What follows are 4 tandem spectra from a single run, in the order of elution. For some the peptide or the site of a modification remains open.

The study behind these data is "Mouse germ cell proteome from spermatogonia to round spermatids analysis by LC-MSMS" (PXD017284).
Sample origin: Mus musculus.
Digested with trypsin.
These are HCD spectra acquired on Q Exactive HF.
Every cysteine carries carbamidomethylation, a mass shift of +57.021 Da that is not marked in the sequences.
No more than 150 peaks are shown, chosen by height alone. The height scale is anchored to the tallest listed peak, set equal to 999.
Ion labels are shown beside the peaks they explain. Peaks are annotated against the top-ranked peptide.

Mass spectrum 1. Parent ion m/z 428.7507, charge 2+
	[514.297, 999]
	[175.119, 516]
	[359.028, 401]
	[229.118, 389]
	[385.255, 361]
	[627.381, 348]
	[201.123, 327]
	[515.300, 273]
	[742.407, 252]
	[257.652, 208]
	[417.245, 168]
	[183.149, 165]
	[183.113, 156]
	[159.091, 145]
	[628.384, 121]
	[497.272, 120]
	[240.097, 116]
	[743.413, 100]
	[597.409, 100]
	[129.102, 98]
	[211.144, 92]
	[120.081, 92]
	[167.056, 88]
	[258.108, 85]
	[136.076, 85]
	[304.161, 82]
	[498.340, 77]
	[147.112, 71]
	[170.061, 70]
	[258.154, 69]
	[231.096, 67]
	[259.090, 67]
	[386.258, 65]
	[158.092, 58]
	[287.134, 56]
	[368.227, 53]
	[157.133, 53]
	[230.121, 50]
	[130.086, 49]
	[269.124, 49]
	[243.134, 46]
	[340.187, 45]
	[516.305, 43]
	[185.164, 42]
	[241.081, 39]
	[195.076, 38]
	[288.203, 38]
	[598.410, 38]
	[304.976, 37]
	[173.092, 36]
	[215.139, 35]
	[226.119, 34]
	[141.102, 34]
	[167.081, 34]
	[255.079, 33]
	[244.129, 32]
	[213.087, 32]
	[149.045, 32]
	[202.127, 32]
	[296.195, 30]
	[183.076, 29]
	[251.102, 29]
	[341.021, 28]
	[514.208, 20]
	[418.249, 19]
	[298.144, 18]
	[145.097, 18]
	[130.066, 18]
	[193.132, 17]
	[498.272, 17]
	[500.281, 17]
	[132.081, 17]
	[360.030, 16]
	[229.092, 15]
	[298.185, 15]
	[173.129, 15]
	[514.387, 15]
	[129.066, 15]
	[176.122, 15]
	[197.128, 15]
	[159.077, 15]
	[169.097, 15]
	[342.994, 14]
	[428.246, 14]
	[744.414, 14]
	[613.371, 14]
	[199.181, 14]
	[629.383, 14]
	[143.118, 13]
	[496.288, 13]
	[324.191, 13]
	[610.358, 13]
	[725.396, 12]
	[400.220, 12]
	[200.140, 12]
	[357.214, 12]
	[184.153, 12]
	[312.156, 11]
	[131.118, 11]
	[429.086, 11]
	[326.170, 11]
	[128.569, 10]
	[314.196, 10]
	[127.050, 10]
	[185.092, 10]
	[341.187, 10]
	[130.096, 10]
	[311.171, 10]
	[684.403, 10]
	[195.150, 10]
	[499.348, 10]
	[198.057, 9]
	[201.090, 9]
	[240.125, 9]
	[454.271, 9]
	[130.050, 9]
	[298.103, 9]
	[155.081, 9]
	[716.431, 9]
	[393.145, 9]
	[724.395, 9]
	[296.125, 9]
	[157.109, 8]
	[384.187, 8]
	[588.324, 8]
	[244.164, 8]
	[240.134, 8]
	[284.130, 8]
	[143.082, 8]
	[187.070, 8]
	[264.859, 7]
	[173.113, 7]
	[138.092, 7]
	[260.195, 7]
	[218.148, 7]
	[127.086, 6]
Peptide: not identified

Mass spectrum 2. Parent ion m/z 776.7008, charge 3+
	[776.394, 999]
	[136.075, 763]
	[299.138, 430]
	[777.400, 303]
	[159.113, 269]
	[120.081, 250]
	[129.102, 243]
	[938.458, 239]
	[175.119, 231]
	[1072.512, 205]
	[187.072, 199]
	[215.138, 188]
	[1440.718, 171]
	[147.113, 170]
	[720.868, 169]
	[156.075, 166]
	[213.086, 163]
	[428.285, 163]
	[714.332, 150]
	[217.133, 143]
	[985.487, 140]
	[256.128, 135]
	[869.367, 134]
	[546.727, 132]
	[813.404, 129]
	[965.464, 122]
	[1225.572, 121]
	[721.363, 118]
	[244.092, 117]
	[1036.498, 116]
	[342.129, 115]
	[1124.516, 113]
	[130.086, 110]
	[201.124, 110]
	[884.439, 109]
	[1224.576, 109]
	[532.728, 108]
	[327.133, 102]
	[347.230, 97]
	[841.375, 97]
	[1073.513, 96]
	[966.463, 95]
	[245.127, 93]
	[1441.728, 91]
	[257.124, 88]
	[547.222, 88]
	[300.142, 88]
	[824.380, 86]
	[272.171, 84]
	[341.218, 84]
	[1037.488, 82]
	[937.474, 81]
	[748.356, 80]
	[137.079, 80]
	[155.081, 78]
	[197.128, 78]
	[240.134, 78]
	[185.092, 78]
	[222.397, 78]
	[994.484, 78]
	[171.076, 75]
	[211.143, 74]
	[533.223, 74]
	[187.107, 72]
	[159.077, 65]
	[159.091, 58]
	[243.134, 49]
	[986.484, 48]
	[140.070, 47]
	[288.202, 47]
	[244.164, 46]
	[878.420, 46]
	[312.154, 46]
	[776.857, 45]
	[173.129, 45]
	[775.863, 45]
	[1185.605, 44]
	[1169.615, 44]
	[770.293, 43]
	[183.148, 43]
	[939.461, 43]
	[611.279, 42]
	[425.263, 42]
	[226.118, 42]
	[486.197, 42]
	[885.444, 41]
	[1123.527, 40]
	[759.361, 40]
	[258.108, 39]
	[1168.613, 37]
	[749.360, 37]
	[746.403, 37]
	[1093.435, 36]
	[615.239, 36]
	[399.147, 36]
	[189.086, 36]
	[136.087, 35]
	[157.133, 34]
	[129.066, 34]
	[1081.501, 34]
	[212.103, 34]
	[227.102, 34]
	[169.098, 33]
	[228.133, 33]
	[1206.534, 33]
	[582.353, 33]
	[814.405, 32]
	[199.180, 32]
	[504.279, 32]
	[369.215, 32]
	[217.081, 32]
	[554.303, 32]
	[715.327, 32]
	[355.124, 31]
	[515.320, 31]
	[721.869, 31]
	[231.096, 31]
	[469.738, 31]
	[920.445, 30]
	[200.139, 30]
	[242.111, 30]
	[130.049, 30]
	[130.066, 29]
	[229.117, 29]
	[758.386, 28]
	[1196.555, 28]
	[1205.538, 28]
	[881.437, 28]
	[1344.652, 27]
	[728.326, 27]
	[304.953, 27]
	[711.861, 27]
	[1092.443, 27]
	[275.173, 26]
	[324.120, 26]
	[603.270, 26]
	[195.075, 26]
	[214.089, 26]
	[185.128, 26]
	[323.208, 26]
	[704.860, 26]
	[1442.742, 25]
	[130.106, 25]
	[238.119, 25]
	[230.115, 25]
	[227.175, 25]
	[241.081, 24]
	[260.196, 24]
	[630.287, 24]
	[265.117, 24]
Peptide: unknown
Some peaks fit a peptide that may have been co-isolated: YYTSASGDEMVSLK [z=2] - y1 147.113, y2 260.196, b2 327.133, y3 347.230, y9 965.464, y10 1036.498, y11 1123.527, y12 1224.576

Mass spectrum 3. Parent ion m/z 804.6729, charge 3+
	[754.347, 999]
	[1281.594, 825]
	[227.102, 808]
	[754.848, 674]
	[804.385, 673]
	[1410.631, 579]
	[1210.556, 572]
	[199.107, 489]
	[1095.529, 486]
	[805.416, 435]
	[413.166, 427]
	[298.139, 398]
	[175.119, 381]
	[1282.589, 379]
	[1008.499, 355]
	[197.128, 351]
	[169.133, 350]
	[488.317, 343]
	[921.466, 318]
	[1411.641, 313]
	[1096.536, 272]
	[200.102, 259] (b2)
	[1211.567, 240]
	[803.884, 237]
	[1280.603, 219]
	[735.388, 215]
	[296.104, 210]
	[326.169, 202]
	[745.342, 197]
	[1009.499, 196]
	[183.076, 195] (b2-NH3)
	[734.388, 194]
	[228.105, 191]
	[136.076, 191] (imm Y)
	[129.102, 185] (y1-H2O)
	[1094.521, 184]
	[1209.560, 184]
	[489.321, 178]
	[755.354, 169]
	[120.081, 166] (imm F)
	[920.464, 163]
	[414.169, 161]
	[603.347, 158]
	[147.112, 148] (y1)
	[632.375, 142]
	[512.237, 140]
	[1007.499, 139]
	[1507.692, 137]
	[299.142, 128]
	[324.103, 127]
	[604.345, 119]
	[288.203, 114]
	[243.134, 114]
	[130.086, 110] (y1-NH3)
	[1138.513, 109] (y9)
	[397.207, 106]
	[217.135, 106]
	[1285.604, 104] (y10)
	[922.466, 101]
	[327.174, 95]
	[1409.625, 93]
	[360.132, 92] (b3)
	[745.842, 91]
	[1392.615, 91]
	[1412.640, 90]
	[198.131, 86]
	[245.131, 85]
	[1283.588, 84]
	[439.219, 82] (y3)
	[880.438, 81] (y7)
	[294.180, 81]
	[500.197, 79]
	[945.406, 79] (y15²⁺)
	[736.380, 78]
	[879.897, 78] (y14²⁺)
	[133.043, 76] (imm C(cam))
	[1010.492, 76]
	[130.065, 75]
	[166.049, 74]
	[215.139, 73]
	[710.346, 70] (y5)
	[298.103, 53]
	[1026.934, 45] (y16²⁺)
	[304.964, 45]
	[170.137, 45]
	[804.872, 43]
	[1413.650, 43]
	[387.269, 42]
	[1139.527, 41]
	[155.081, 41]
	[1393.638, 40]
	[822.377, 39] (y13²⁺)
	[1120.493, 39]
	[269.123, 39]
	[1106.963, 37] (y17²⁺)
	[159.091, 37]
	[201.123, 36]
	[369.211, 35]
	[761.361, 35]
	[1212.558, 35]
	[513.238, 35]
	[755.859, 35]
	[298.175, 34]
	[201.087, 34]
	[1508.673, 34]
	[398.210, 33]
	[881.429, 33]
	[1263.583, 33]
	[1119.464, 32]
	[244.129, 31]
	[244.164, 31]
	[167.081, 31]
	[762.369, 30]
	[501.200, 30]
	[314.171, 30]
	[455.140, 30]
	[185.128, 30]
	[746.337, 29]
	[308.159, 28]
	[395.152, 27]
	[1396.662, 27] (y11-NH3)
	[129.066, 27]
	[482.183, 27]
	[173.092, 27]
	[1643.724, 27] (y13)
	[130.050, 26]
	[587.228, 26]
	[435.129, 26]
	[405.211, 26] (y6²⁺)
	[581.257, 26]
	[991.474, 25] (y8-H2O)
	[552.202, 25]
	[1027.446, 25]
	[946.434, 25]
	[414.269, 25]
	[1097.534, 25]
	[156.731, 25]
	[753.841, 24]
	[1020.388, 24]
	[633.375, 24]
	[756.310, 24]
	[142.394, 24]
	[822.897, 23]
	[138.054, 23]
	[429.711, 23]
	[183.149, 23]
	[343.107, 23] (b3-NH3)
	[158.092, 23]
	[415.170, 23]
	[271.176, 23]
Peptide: AQCYMDTEQFEEAVRDYEK [probable]
Calculated mass: 2411.0046 Da

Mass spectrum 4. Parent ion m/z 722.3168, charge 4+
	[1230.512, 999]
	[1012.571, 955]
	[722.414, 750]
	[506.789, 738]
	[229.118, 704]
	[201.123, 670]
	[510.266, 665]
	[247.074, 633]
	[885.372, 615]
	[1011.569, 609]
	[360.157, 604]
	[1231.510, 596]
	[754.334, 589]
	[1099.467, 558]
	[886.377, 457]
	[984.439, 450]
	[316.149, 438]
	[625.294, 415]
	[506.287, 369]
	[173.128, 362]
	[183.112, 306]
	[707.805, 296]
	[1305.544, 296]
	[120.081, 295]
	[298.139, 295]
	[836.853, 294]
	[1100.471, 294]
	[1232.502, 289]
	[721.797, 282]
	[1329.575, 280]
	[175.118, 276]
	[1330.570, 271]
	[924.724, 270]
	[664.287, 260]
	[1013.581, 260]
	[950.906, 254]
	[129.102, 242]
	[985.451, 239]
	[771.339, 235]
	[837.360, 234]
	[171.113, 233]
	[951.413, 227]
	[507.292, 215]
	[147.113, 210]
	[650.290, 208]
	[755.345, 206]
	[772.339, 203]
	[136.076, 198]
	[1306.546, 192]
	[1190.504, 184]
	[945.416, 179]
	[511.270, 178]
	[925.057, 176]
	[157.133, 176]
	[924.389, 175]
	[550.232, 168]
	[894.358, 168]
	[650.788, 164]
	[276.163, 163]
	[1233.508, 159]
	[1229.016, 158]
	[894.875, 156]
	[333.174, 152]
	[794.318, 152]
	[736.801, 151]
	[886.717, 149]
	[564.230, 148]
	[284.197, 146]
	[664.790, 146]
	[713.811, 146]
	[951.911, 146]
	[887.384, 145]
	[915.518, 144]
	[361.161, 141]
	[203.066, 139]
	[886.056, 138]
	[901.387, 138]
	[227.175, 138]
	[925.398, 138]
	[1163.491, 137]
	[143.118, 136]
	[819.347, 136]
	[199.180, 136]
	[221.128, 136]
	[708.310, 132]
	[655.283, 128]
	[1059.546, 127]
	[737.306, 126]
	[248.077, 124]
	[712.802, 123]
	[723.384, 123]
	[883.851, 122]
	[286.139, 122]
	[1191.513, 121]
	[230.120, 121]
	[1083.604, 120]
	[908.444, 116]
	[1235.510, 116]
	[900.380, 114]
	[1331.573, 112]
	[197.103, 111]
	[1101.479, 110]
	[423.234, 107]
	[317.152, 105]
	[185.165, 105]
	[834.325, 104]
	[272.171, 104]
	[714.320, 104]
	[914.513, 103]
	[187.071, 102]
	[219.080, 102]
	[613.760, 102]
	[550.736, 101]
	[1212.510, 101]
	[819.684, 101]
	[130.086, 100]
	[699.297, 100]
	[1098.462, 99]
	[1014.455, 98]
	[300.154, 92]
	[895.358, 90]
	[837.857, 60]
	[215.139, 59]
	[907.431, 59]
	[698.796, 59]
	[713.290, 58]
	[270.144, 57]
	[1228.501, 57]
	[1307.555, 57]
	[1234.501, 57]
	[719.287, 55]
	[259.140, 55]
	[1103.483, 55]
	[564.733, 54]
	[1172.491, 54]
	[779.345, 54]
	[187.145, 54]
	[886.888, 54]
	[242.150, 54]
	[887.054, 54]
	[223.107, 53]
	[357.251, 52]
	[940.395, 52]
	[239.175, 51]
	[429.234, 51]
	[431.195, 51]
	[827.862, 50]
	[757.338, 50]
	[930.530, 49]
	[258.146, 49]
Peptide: unknown